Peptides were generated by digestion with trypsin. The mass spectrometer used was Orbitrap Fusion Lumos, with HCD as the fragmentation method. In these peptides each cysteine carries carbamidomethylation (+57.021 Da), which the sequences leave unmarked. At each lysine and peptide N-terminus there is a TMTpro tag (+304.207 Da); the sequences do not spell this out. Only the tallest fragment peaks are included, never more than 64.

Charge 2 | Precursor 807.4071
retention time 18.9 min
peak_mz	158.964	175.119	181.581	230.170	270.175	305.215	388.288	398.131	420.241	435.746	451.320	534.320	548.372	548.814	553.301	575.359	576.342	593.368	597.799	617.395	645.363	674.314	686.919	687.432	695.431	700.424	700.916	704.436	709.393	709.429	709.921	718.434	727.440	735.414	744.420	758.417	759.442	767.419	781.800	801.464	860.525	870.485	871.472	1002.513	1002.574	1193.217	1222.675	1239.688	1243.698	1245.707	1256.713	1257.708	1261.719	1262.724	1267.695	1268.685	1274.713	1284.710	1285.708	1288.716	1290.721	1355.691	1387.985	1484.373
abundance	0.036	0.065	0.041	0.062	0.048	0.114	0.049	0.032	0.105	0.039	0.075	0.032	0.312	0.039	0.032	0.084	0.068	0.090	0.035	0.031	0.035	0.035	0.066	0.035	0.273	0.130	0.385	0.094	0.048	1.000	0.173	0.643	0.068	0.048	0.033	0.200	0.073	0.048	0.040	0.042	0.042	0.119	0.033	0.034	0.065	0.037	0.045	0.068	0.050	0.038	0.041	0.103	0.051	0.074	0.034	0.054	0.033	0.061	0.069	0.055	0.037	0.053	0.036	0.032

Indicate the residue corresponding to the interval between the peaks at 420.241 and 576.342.
The observed gap, 156.101, agrees with the residue mass of arginine (R), 156.101.

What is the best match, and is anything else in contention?
DRS(+79.97)RS(+79.97)PK [very high]

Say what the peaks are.
305.22 (intact tag); 420.24 (b1); 451.32 (y1); 548.37 (y2); 576.34 (b2); 617.40 (y3-H3PO4); 645.36 (b3-H3PO4); 758.42 (precursor-H3PO4++); 801.46 (b4-H3PO4); 871.47 (y4)

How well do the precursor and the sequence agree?
The calculated m/z comes out at 807.4065, for an error of +0.7 ppm.